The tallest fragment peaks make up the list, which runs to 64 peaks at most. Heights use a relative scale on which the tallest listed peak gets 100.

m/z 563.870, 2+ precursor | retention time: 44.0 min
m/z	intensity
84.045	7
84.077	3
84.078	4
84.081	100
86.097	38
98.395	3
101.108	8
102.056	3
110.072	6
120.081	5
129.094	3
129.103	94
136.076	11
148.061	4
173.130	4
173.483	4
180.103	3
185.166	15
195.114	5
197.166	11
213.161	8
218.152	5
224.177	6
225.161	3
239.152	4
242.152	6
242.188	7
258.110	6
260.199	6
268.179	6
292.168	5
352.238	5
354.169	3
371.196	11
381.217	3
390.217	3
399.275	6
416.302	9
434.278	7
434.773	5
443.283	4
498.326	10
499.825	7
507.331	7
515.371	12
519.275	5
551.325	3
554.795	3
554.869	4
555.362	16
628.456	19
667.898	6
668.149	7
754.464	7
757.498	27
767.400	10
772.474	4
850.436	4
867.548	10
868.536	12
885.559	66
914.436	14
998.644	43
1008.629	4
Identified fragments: 260.199: y2; 416.302: y3; 515.371: y4; 628.456: y5; 757.498: y6; 885.559: y7; 443.283: y7(2+); 998.644: y8; 499.825: y8(2+); 242.188: b2; 867.548: b7; 434.278: b7(2+); 498.326: b8(2+); 399.275: y3-NH3; 868.536: y7-NH3; 434.773: y7-NH3(2+); 224.177: b2-H2O; 225.161: b2-NH3; 352.238: b3-H2O; 101.108: a1; 554.869: parent-H2O(2+); 555.362: parent-NH3(2+); 185.166: int LV-CO; 213.161: int LV; 242.152: int LQ; 258.110: int QE; 371.196: int LQE; 84.045: imm E-H2O; 84.081: imm K-NH3; 86.097: imm L/I; 102.056: imm E
Best candidate: KLQELVRKL
Conf.: almost certain
Mods: none
Molecular formula: C51H95N15O13
Calculated monoisotopic mass: 1125.7234 Da
Intensity explained: 65%
Bond coverage: 8 of 8
Protein match: SLAIN motif-containing protein 1 (SLAIN1, Q8ND83)
Neutral mass: 1125.725 Da
Order taken from the database: none

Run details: In terms of species, the sample is from Homo sapiens. The sample: run type: fraction series; strain: SK-N-MC expressing HLA-A*02:01; material: cells; health: Ewing sarcoma; treatment: interferon gamma; dose: 100 IU/mL; time: 24 h; extract: HLA class I peptides (bb7.2 immunoprecipitation); fraction: 9. The spectra come from peptides that were not subjected to protease digestion. For these measurements the instrument was Orbitrap Fusion and fragmentation was done by HCD.